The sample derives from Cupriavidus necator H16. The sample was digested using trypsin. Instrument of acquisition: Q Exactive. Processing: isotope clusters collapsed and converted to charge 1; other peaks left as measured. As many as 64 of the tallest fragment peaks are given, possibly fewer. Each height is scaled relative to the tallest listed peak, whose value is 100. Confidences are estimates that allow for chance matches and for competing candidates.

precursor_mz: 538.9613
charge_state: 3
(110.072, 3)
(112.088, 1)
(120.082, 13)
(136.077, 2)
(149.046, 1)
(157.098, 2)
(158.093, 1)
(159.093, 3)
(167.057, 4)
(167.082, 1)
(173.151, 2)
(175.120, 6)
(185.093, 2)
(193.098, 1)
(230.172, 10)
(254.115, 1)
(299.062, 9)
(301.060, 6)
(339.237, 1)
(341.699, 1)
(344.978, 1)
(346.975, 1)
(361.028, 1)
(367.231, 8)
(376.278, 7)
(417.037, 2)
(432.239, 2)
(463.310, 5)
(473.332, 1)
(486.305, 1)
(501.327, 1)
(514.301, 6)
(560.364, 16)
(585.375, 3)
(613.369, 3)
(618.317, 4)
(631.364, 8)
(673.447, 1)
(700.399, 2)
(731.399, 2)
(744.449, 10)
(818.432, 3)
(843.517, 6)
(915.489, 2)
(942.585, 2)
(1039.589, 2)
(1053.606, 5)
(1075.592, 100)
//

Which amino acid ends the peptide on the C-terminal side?
R, arginine.

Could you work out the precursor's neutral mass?
By the relation M = (m/z − 1.00728) × 3, M is 1613.862 Da.

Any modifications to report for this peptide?
Yes. What should be reported: a TMT 6/10/11-plex tag on the N-terminus.

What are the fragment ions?
| m/z | ion |
|---|---|
| 110.072 | H immonium |
| 112.088 | R-NH3 immonium |
| 120.082 | F immonium |
| 158.093 | y1-NH3 |
| 159.093 | W immonium |
| 175.120 | y1 |
| 230.172 | tag ion |
| 339.237 | a1 |
| 341.699 | b4-H2O(2+) |
| 367.231 | b1 |
| 432.239 | y3 |
| 486.305 | a2 |
| 514.301 | b2 |
| 585.375 | a3 |
| 613.369 | b3 |
| 618.317 | y4 |
| 700.399 | b4 |
| 731.399 | y5 |
| 818.432 | y6 |
| 915.489 | y7 |

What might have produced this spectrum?
(+229.16)-HFVSPSIWAWR
Confidence: 0.99
Next best: none close

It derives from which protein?
Lipid-A-disaccharide synthase (lpxB, Q0KA29), residues 135 to 145.